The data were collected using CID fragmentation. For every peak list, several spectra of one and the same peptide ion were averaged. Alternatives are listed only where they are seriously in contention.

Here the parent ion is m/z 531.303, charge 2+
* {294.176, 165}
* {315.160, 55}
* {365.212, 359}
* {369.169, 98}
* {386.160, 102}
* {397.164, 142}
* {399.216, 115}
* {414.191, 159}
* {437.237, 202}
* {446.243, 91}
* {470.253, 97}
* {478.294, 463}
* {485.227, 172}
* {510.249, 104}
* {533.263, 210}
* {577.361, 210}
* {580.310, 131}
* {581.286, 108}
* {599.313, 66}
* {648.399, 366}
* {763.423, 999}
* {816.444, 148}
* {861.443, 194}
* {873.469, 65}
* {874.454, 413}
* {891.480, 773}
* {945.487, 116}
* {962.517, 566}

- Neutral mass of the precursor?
  M = (m/z − 1.00728) × 2 = 1060.591 Da.

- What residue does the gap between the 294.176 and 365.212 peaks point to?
  The gap comes to 71.036. The residue that fits is alanine (A), residue mass 71.037.

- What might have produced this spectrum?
  VAQDAVIAFK
Certainty: confident, 99%

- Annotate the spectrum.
  294.176 is y2; 365.212 is y3; 478.294 is y4; 577.361 is y5; 648.399 is y6; 763.423 is y7; 891.480 is y8; 446.243 is y8^2; 962.517 is y9; 414.191 is b4; 485.227 is b5; 873.469 is y8-H2O; 874.454 is y8-NH3; 437.237 is y8-H2O^2; 945.487 is y9-NH3; 397.164 is b4-NH3; 386.160 is AQDA internal; 399.216 is DAVI internal